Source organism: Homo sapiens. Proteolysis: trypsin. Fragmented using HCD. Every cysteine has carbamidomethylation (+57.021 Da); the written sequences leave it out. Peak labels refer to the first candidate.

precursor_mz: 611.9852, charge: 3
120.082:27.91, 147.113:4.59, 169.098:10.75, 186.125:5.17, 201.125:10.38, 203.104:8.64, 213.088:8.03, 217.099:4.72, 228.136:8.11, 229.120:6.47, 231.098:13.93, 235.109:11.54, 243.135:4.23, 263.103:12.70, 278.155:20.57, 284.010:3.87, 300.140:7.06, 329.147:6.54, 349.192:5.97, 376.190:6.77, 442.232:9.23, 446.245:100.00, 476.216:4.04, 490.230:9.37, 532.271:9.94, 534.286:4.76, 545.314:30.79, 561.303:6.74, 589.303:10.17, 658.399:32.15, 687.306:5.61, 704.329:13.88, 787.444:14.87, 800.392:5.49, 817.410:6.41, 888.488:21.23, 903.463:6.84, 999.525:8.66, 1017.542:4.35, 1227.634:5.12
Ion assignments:
  147.113 y1 +K
  278.155 y2 +M
  349.192 y3 +A
  446.245 y4 +P
  545.314 y5 +V
  658.399 y6 +I
  787.444 y7 +E
  888.488 y8 +T
  1017.542 y9 +E
  263.103 b2 +FD
  376.190 b3 +L
  490.230 b4 +N
  589.303 b5 +V
  704.329 b6 +D
  817.410 b7 +I
  999.525 y9-H2O
  1227.634 y11-H2O
  687.306 b6-NH3
  800.392 b7-NH3
  235.109 a2
  561.303 a5
  169.098 internal PA
  201.125 internal DL-CO
  203.104 internal ET-CO
  213.088 internal ET-H2O
  228.136 internal LN
  229.120 internal DL
  231.098 internal ET
  243.135 internal IE
  300.140 internal PAM
  329.147 internal NVD
  442.232 internal DLNV
  120.082 imm. F
Potential peptides:
- FDLNVDIETEIVPAMK (secure)
Calculated mass: 1832.9230 Da | Precursor mass error: +5.9 ppm | Share of listed intensity explained: 92% | Backbone bonds with an ion: 14 of 15 | Source protein: Pleckstrin homology domain-containing family G member 5 (PLEKHG5, O94827) | Organism: Homo sapiens | Precursor neutral mass: 1832.934 Da